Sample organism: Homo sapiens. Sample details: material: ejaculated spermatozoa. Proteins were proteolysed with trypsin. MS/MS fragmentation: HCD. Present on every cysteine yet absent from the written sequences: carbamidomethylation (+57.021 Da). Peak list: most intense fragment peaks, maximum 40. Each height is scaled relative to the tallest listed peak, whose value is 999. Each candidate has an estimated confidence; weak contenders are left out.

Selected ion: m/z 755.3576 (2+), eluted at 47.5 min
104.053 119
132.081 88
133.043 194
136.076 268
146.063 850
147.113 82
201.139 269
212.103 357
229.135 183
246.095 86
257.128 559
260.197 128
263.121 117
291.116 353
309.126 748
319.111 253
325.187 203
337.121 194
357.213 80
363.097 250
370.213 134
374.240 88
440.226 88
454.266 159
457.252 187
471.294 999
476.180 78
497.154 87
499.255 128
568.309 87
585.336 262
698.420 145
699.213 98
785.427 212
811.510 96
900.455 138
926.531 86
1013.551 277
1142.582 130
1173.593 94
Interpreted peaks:
y1 147.113
y2 260.197
y3 374.240
y4 471.294
y5 585.336
y6 698.420
y7 811.510
y8 926.531
y10 1173.593
b2 337.121
b3 497.154
b5 699.213
y3-NH3 357.213
y4-NH3 454.266
y5-NH3 568.309
b2-H2O 319.111
a1 146.063
a2 309.126
internal NP 212.103
internal LNP 325.187
internal CSD 363.097
internal CSDL 476.180
M immonium 104.053
C(cam) immonium 133.043
Y immonium 136.076
Call: [+42.0106]-MYCSDLLNPNLK
P(correct): 99%
Mods: acetylation on the N-terminus; Elemental formula: C65H104N16O21S2; Theoretical neutral mass: 1508.7003 Da; Matched intensity: 67%; Cleavages seen: 10 of 11; Protein match: Sperm acrosome membrane-associated protein 3 (SPACA3, Q8IXA5); Location: 164-175; Order not shown by the fragments: M1-Y2